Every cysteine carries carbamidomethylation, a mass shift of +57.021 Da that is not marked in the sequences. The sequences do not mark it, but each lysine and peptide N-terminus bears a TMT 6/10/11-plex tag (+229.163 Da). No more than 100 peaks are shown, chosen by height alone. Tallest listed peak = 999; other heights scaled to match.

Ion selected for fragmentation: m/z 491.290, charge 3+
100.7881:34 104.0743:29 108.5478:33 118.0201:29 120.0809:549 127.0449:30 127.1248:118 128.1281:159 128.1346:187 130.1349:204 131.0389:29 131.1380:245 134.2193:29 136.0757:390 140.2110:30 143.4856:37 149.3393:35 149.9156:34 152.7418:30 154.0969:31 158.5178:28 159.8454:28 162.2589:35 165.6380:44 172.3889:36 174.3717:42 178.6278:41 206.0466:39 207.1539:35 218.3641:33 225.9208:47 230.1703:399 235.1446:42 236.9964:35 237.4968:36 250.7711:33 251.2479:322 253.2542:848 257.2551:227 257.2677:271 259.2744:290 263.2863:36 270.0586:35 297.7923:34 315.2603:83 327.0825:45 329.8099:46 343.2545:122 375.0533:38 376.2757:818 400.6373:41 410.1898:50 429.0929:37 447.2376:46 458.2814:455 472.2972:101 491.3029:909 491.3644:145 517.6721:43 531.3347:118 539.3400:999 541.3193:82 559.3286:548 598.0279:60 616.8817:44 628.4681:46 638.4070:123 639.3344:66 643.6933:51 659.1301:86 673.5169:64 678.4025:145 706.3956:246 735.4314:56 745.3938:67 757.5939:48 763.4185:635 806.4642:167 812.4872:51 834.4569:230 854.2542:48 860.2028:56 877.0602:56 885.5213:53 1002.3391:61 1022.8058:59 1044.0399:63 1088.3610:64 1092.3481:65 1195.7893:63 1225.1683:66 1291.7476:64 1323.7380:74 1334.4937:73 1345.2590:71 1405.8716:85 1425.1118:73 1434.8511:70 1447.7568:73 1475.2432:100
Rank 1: LDTFGAVYK
Confidence in the match: almost certain
Modifications: only the fixed ones | Chemical formula: C64[13C]8H112N12[15N]2O18 | Theoretical neutral mass: 1470.8488 Da | Backbone bonds with an ion: 8 of 8 | Organism: Mytilus galloprovincialis | Measured neutral mass: 1470.848 Da
Ions assigned:
y_2+ 539.34
y_1+ 376.28
b_5+ 763.42
imm(F) 120.08
b_3+ 559.33
b_2+ 458.28
tag ion 230.17
imm(Y) 136.08
b_4+ 706.40
reporter ion 131.14
b_6+ 834.46
reporter ion 130.13
reporter ion 128.13
a_6+ 806.46
reporter ion 128.13
a_4+ 678.40
y_3+ 638.41
b_1+ 343.25
a_3+ 531.33
reporter ion 127.12
a_1+ 315.26
b_3-H2O+ 541.32

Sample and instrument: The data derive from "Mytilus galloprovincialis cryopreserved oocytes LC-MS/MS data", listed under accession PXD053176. The sample was sourced from Mytilus galloprovincialis. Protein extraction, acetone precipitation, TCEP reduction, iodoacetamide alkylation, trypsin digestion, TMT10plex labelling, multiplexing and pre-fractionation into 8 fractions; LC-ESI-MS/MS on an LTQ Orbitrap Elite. Sample details: material: oocytes; multiplexed conditions: seawater control, DMSO 1.5 M, ethylene glycol 1.5 M, each cryoprotectant with flash freezing or monitored slow freezing; fraction: 6. Protease: trypsin. Run on LTQ Orbitrap Elite.